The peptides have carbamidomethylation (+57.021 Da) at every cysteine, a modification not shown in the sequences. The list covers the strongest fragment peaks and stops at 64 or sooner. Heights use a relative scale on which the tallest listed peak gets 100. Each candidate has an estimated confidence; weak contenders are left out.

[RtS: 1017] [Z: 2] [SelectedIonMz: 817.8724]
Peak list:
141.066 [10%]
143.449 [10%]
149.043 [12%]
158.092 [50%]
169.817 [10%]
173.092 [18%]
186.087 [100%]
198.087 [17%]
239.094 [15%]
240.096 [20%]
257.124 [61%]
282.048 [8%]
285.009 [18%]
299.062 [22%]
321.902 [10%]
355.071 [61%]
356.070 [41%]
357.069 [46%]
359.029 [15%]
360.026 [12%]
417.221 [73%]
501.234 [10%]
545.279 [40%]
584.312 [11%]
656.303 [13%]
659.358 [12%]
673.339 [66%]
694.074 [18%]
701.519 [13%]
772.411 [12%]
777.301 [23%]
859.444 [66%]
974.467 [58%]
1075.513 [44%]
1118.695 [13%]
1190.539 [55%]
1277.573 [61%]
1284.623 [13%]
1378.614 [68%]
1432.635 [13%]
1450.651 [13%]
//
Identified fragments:
ion	m/z
y4	417.22
y5	545.28
y6	673.34
y7	772.41
y8	859.44
y9	974.47
y10	1075.51
y11	1190.54
y12	1277.57
y13	1378.61
b2	186.09
b3	257.12
y14-NH3	1432.64
b3-NH3	240.10
a2	158.09
internal-AT	173.09
Leading candidate: NAATSDTDSVQQGNAR (99%)
Modifications: none
Chemical formula: C62H103N23O29
Monoisotopic mass: 1633.7292 Da
Bonds covered: 11 of 15
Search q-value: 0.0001
Taxon: Toxoplasma gondii
Neutral mass: 1633.730 Da
Order not shown by the fragments: N1-A2, G13-R16

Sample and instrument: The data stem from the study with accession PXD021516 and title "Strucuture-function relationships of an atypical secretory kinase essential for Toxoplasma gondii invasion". Organism: Toxoplasma gondii GT1. The peptides come from proteins digested with trypsin. MS used: Q Exactive Plus.